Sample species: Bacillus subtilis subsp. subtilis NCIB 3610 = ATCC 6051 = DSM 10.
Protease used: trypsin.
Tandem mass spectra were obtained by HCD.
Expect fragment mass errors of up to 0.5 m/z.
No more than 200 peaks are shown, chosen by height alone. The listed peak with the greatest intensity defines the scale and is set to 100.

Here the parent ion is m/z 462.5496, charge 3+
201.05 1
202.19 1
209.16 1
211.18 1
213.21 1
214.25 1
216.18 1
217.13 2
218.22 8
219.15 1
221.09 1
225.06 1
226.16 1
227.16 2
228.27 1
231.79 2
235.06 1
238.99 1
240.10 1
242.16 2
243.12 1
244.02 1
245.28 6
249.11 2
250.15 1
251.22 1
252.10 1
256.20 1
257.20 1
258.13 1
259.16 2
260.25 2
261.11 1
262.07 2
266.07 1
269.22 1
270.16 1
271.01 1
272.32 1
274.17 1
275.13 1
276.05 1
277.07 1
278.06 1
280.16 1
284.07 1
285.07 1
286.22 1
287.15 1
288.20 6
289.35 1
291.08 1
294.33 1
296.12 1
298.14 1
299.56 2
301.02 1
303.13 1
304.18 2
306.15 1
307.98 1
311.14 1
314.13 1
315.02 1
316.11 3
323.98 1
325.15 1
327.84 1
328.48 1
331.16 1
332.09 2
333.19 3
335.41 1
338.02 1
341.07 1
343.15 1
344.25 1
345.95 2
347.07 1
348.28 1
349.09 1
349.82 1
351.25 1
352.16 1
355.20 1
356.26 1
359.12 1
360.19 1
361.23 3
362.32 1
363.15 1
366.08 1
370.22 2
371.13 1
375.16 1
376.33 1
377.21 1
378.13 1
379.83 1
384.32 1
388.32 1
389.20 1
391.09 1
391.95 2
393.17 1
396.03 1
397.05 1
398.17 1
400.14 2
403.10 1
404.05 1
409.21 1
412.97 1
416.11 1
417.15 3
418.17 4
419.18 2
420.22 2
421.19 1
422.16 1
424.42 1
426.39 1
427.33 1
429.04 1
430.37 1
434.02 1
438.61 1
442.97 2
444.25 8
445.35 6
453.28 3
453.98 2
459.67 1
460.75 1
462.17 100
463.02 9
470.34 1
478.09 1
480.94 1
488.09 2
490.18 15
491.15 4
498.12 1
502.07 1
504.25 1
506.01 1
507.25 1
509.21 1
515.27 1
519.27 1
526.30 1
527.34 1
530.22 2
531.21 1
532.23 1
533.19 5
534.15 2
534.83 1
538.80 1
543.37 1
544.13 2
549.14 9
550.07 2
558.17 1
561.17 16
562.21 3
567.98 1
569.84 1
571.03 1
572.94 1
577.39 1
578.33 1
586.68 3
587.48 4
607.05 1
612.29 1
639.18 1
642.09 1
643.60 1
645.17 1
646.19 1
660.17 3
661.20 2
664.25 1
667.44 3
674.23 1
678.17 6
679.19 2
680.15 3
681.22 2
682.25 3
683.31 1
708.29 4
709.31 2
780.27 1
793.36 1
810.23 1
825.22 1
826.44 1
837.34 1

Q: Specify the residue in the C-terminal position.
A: K (lysine).

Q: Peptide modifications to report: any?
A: No modification to report.

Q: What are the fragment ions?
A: 561.17 -> b5 | 490.18 -> b4 | 549.14 -> y5 | 218.22 -> y2 | 678.17 -> y6 | 491.15 -> b4 13C | 708.29 -> b6 | 562.21 -> b5 13C | 361.23 -> b3 | 679.19 -> y6 13C | 709.31 -> b6 13C | 550.07 -> y5 13C | 304.18 -> b2 | 837.34 -> b7

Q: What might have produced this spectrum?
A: RFGEAFESEDAK 0.99

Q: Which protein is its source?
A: Probable enoyl-CoA hydratase (fadB, P94549), residues 230 to 241.

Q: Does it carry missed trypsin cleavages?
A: 1 in total, after R1.

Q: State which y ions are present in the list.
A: y2, y5 and y6.

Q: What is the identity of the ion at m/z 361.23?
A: Peak m/z 361.23 -> b3: the first 3 residues (RFG), charge 1+.